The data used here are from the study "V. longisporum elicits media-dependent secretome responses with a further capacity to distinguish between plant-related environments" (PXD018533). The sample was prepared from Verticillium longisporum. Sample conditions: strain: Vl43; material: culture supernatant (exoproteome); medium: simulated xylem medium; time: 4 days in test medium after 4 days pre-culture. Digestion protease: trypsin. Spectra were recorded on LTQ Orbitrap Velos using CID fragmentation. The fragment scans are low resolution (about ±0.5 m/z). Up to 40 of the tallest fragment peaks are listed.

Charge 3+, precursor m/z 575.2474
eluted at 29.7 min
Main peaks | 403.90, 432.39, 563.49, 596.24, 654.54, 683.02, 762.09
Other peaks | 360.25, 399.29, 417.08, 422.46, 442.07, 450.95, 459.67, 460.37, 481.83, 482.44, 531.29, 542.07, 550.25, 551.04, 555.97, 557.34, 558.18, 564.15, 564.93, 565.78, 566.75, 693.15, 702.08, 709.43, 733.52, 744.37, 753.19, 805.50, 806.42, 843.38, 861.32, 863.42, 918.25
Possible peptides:
  NSGTGC[+47.9847]GHVGPINC[+57.0215]FR (high, 85%)
Annotated peaks: 360.25: b4 | 399.29: b5-H2O | 403.90: y6^2 | 417.08: b5 | 432.39: y7^2 | 459.67: b10^2 | 481.83: y8^2 | 550.25: y9^2 or b6-H2O | 555.97: b12-H2O^2 | 596.24: y4 | 654.54: y11^2 | 683.02: y12^2 | 702.08: b14^2 | 709.43: y5 | 733.52: y13^2 | 762.09: y14^2 or b8 | 805.50: y15^2 | 806.42: y6 | 843.38: b9-H2O | 861.32: b9 | 863.42: y7 | 918.25: b10